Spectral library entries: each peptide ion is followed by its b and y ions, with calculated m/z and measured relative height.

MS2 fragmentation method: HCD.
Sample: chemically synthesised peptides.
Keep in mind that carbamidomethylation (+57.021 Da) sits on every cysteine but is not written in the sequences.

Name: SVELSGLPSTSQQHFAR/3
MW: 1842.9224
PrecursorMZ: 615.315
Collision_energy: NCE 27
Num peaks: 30
175.12 2 y1
187.11 33 b2
246.16 3 y2
265.65 1 y4^2
316.15 26 b3
393.22 3 y3
393.70 1 y6^2
429.23 4 b4
437.22 1 y7^2
487.74 2 y8^2
516.27 2 b5
530.28 4 y4
531.26 3 y9^2
573.29 1 b6
579.79 100 y10^2
636.33 5 y11^2
658.34 2 y5
664.84 14 y12^2
686.37 1 b7
708.35 28 y13^2
764.90 11 y14^2
786.40 1 y6
829.42 12 y15^2
873.43 2 y7
974.48 2 y8
1061.51 2 y9
1158.57 14 y10
1271.65 1 y11
1328.67 1 y12
1415.70 1 y13

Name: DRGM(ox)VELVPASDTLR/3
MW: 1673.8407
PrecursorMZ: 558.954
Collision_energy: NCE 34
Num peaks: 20
175.12 7 y1
238.60 1 b4^2
272.14 1 b2
288.13 1 b5^2
288.20 1 y2
352.66 7 b6^2
380.20 30 y7^2
389.25 11 y3
409.20 2 b7^2
476.19 6 b4
504.28 2 y4
575.26 8 b5
591.31 23 y5
662.35 23 y6
704.30 38 b6
759.40 100 y7
817.39 45 b7
858.47 3 y8
916.46 14 b8
971.55 2 y9

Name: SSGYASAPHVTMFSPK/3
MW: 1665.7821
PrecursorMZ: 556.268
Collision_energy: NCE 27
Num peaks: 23
147.11 6 y1
175.07 23 b2
232.09 7 b3
244.17 16 y2
331.20 5 y3
395.16 2 b4
473.74 7 y8^2
478.27 2 y4
522.27 49 y9^2
557.79 14 y10^2
601.31 38 y11^2
609.31 1 y5
636.82 100 y12^2
710.35 11 y6
718.36 29 y13^2
746.87 94 y14^2
790.38 17 y15^2
809.42 8 y7
946.48 5 y8
1043.53 33 y9
1114.57 2 y10
1201.60 5 y11
1272.64 2 y12

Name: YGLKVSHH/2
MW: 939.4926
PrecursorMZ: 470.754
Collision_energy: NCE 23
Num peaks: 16
156.08 100 y1
221.09 11 b2
293.14 3 y2
304.17 6 y5^2
334.18 5 b3
360.71 17 y6^2
380.17 12 y3
389.22 27 y7^2
393.22 2 b7^2
479.24 26 y4
561.34 10 b5
607.33 22 y5
648.37 6 b6
720.42 6 y6
777.44 6 y7
785.43 79 b7

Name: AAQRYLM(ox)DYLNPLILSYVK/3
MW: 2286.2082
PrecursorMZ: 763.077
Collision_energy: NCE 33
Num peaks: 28
136.07 71 immonium Y
143.08 6 b2
147.11 14 y1
246.18 10 y2
271.14 3 b3
409.24 9 y3
425.72 9 b7^2
427.24 10 b4
466.79 30 y8^2
483.23 35 b8^2
496.28 30 y4
523.82 3 y9^2
564.76 13 b9^2
590.30 10 b5
609.36 39 y5
678.32 3 b11^2
703.39 28 b6
722.44 43 y6
726.85 4 b12^2
835.53 19 y7
850.42 14 b7
932.58 97 y8
965.45 100 b8
1046.62 38 y9
1128.51 51 b9
1159.71 12 y10
1241.60 24 b10
1355.64 24 b11